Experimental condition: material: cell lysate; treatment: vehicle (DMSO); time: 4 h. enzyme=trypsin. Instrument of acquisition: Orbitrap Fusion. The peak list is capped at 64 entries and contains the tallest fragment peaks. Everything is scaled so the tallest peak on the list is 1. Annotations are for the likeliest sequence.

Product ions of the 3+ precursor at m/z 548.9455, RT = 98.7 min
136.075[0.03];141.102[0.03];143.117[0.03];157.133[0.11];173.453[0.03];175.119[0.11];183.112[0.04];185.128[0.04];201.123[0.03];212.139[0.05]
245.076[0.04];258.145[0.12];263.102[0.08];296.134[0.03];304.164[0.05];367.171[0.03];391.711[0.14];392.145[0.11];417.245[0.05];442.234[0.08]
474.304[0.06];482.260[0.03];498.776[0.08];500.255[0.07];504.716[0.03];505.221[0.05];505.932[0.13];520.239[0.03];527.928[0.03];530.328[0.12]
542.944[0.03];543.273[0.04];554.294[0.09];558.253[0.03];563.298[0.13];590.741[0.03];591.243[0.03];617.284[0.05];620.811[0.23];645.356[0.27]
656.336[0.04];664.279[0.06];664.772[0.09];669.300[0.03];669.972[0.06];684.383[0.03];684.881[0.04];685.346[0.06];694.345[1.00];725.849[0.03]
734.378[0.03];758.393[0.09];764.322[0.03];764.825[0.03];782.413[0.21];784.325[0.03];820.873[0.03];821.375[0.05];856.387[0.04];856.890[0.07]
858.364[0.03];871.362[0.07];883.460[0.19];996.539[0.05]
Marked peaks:
y1 +R 175.119
y2 +E 304.164
y3 +I 417.245
y4 +L 530.328
y5 +D 645.356
y6 +H 782.413
y6^2+ 391.711
y7 +T 883.460
y7^2+ 442.234
y8 +L 996.539
y8^2+ 498.776
y9^2+ +E 563.298
y10^2+ +D 620.811
y11^2+ +F 694.345
b2 +AK[+58.0055] 258.145
b4 +FD 520.239
b9^2+ 558.253
y9-18^2+ 554.294
y11-18^2+ 685.346
parent-18^3+ 542.944
parent-17^3+ 543.273
int. DE 245.076
int. FD 263.102
int. FDE 392.145
ID: AK[+58.0055]FDELTHDLIER
How sure: medium, 65%
Next best: n/a